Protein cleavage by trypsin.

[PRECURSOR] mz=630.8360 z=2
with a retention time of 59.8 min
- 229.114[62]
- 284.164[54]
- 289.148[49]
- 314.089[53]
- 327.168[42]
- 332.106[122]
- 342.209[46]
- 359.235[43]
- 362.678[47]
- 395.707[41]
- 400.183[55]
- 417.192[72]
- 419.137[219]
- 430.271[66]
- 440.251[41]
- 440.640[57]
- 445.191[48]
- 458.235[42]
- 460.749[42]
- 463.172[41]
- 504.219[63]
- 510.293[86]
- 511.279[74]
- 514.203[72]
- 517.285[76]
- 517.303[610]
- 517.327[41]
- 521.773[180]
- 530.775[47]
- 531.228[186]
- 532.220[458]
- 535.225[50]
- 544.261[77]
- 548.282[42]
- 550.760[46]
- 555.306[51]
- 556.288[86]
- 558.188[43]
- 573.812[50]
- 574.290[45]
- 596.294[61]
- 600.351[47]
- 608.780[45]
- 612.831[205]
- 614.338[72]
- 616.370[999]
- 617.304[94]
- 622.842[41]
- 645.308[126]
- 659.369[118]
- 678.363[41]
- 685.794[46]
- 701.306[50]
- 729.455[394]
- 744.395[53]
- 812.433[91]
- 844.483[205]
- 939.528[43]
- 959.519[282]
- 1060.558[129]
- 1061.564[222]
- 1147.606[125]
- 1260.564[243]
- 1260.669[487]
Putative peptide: ISTDDIVSALAR
How sure: very high
Modified residues: none; Chemical formula: C53H93N15O20; Mass error: -11.6 ppm; Intensity explained: 64%
Identified fragments:
  359.235 y3
  430.271 y4
  517.303 y5
  616.370 y6
  729.455 y7
  844.483 y8
  959.519 y9
  1060.558 y10
  530.775 y10^2
  1147.606 y11
  574.290 y11^2
  417.192 b4
  532.220 b5
  645.308 b6
  342.209 y3-17
  521.773 y10-18^2
  284.164 b3-18
  514.203 b5-18
  617.304 a6
  1260.669 prec
  229.114 int DI
  332.106 int TDD
  419.137 int STDD
  445.191 int TDDI